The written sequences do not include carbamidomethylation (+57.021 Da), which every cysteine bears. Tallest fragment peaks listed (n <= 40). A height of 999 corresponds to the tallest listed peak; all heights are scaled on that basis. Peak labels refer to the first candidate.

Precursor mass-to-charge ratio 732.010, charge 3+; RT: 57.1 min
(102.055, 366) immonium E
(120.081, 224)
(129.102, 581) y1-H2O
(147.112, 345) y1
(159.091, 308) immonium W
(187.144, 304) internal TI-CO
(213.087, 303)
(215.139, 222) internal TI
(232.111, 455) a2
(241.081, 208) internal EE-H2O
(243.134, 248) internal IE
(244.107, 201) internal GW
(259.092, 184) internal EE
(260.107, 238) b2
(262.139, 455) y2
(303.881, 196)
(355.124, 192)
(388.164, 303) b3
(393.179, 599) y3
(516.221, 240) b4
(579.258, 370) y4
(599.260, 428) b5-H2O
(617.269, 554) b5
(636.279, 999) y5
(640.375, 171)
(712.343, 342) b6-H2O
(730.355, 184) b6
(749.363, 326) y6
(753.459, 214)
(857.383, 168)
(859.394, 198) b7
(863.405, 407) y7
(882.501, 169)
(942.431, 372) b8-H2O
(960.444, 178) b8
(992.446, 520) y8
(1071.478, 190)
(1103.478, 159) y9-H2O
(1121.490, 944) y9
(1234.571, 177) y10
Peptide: CVQQTIETIEENIGWMDK [secure]
Formula: C93H148N24O33S2; Theoretical neutral mass: 2193.0082 Da; Matched intensity: 86%; Cleavages seen: 16 of 17; Protein: Endoplasmic reticulum aminopeptidase 1 (ERAP1, Q9NZ08); Residues: 907-924; Taxon: Homo sapiens; Stretches of unproven order: C1-V2

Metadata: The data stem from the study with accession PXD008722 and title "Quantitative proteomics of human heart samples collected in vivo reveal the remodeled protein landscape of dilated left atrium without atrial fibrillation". The biological source of the sample is Homo sapiens. Digest: trypsin. Instrument used: Q Exactive. Fragmentation used: HCD.